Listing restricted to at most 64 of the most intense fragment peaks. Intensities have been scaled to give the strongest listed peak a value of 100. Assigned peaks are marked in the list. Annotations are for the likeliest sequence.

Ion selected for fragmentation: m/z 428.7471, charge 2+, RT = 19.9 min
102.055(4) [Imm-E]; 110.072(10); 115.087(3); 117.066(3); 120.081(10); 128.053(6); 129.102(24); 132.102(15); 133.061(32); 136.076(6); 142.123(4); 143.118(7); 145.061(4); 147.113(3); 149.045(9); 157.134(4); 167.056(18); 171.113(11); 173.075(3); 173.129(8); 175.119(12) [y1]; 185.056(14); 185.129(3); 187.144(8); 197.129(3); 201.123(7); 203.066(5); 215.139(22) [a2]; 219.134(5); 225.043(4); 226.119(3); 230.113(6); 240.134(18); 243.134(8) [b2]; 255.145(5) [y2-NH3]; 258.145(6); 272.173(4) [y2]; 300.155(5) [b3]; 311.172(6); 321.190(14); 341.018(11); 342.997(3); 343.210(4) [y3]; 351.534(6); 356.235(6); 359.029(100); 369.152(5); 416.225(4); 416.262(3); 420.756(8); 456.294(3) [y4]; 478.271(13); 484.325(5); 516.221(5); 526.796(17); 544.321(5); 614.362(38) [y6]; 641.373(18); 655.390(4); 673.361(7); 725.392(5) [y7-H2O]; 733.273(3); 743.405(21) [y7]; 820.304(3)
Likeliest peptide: IEGTLAPR
Estimated confidence: 0.99
PTMs: none
Chemical formula: C37H65N11O12
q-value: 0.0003
Protein match: Uncharacterized protein Rv2411c (Rv2411c, P9WLA9)
Organism: Mycobacterium tuberculosis
Measured neutral mass: 855.480 Da
Order taken from the database: none

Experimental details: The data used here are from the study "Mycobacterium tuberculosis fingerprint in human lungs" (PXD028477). The study covers Homo sapiens and Mycobacterium tuberculosis H37Rv. Conditions of this sample: material: exhaled breath condensate; extract: total protein, trypsin digest. Proteins were cut into peptides with trypsin. Run on Q Exactive HF-X.